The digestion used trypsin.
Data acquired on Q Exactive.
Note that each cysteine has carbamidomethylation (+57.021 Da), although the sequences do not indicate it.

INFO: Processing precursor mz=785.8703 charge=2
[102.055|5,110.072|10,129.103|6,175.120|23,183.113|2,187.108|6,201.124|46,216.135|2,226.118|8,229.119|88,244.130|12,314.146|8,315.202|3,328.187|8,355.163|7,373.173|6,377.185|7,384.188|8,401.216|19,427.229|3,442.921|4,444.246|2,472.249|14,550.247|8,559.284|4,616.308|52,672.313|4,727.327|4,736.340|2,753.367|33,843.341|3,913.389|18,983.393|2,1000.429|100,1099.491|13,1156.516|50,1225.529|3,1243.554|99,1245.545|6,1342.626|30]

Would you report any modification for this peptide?
Modifications to report: none.

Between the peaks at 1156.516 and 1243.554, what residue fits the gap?
Measured gap 87.038 versus residue mass 87.032: a match to serine (S).

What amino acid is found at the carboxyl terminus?
R = arginine.

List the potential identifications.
{"VEVSGVSCHGSAPER": "99%"}

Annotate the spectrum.
1000.429  y_9
1243.554  y_12
229.119  b_2
616.308  y_6
1156.516  y_11
201.124  a_2
753.367  y_7
1342.626  y_13
175.120  y_1
401.216  y_3
913.389  y_8
1099.491  b_11
244.130  int(VSG)
110.072  imm H
328.187  b_3
384.188  y_3-NH3
226.118  int(VSG-H2O)
550.247  b_11²⁺
377.185  y_7²⁺
373.173  int(EVSG)
187.108  int(VS)
102.055  imm E
727.327  y_14-H2O²⁺
559.284  y_5
1225.529  y_12-H2O
983.393  y_9-NH3
736.340  y_14²⁺

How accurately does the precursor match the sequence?
Theory gives m/z 785.8676; the error is then +3.5 ppm.

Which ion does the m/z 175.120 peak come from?
Assignment for m/z 175.120: y_1, i.e. the last residue (R), charge 1+.

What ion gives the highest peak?
m/z 1000.429 is assigned as y_9, that is, the last 9 residues (SCHGSAPER), charge 1+.

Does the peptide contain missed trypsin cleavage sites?
Missed cleavages: none.